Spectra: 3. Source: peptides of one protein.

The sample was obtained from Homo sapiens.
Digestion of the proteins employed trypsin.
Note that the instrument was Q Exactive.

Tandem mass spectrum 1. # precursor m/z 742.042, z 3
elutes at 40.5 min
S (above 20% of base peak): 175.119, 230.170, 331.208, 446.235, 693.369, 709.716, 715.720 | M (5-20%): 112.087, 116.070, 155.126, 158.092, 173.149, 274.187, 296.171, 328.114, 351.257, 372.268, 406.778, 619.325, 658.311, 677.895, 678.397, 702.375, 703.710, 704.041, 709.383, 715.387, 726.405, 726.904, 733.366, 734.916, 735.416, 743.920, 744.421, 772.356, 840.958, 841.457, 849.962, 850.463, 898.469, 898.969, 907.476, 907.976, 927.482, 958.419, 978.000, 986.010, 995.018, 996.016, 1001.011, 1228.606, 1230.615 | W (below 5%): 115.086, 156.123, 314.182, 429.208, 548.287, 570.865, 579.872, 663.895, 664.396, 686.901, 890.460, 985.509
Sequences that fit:
1) (+229.16)-K(+229.16)RS(+79.97)VQEGENPDDGVR (prob. 0.99)
Identified fragments: Imm-R-NH3 112.087; y1-NH3 158.092; y1 175.119; cleaved tag 230.170; y2 274.187; y3-NH3 314.182; int(PDD) 328.114; y3 331.208; b2 2+ 372.268; b3-H3PO4 2+ 406.778; y4-NH3 429.208; y4 446.235; y6 658.311; b8-H3PO4 2+ 677.895; b8-H3PO4 2+ M+1 678.397; precursor-H3PO4 3+ 709.383; b9-H3PO4 2+ 734.916; y7 772.356; b11-H3PO4 2+ 840.958; b11-H3PO4 2+ M+1 841.457; b12-H3PO4 2+ 898.469; y9 958.419

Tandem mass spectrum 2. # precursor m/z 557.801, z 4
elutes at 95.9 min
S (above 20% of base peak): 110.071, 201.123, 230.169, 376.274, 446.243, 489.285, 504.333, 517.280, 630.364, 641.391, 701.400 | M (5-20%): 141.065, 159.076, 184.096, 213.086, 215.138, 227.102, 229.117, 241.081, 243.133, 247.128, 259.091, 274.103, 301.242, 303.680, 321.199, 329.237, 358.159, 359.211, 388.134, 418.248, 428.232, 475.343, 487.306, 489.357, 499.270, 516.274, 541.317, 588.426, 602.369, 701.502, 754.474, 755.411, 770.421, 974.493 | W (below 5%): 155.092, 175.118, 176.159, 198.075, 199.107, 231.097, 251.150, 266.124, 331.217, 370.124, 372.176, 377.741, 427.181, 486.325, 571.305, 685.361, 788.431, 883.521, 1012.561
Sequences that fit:
1) (+229.16)-ESALASADLEEEIHQK(+229.16) (prob. 0.99)
Identified fragments: Imm-H 110.071; int(SA-H2O) 141.065; int(SA) 159.076; int(DL-CO) 201.123; int(LE-CO) 215.138; int(DL) 229.117; cleaved tag 230.169; int(EE-CO) 231.097; int(EE-H2O) 241.081; int(LE) 243.133; int(IH) 251.150; int(EE) 259.091; int(HQ) 266.124; int(SAD) 274.103; y3 2+ 321.199; a1 331.217; int(DLE) 358.159; b1 359.211; int(EEE-H2O) 370.124; int(LEE) 372.176; y1 376.274; y4 2+ 377.741; int(EEE) 388.134; a2 418.248; b2-H2O 428.232; b2 446.243; y2-H2O 486.325; y2-NH3 487.306; a3 489.285; b3-H2O 499.270; y2 504.333; b3 517.280; y7 2+ 571.305; a4 602.369; b4 630.364; y3 641.391; y9 2+ 685.361; b5 701.400; y4 754.474; b6-H2O 770.421; b6 788.431; y5 883.521; b8 974.493; y6 1012.561

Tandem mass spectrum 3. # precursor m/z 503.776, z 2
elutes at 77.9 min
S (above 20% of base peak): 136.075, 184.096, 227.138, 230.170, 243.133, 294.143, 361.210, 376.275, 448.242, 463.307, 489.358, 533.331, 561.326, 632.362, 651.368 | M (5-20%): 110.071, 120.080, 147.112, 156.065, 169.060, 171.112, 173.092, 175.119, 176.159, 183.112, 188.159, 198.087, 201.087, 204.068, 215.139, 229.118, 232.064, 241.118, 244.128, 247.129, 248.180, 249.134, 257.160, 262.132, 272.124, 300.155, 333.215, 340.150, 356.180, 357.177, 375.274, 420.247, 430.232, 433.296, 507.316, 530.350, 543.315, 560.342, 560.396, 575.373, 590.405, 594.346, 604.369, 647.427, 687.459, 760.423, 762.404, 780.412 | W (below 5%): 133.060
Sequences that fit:
1) (+42.01)-ALEGMSK(+229.16) (prob. 0.99)
Identified fragments: b2 227.138; cleaved tag 230.170; int(LEG) 300.155; b3 356.180; y1 376.275; y2 463.307; y3 594.346; y4 651.368; y5-H2O 762.404; y5 780.412

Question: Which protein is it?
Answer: RNA-binding protein 34 (RBM34, P42696).

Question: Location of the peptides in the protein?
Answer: ALEGMSK (2-8), KRSVQEGENPDDGVR (12-26), ESALASADLEEEIHQK (123-138).

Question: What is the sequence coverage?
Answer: 38 of its 430 residues (9%).